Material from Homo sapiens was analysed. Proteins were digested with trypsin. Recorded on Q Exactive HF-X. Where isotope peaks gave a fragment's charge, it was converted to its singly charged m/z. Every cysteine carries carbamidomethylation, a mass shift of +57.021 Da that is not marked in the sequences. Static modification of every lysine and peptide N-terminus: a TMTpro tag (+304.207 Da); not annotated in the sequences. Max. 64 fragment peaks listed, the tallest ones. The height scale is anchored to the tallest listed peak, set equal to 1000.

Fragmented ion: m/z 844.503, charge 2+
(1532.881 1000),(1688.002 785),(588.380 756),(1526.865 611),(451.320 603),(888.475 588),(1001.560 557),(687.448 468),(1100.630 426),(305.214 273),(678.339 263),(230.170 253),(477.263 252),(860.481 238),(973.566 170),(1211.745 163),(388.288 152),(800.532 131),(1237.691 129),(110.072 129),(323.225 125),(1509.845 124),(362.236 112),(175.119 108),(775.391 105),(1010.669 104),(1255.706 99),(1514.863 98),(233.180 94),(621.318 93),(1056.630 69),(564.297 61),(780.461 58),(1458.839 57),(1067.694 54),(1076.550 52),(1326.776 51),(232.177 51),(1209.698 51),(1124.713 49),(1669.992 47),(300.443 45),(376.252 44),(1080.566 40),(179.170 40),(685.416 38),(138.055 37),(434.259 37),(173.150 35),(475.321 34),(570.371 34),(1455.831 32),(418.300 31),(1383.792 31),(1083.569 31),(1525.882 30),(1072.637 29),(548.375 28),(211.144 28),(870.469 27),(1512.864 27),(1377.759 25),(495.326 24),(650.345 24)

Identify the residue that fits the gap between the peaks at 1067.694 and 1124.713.
Delta = 57.019; match: glycine (G) (residue mass 57.021).

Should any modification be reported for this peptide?
Nope.

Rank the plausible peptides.
GDSGGPLIVHK [0.99]

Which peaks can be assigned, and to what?
- Imm-H, 110.072
- int. PL, 211.144
- intact tag, 305.214
- b1+, 362.236
- y1+, 451.320
- b2+, 477.263
- b3+, 564.297
- y2-H2O+, 570.371
- y2+, 588.380
- b4+, 621.318
- a5+, 650.345
- b5+, 678.339
- y3+, 687.448
- b6+, 775.391
- y4+, 800.532
- a7+, 860.481
- b7-H2O+, 870.469
- b7+, 888.475
- a8+, 973.566
- b8+, 1001.560
- y6+, 1010.669
- y7+, 1067.694
- a9+, 1072.637
- b9+, 1100.630
- y8+, 1124.713
- a10+, 1209.698
- y9+, 1211.745
- b10+, 1237.691
- y10+, 1326.776
- prec+, 1688.002

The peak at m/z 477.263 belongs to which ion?
mz=477.263; ion=b2+; description=the first 2 residues (GD), charge 1+

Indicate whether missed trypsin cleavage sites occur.
Zero.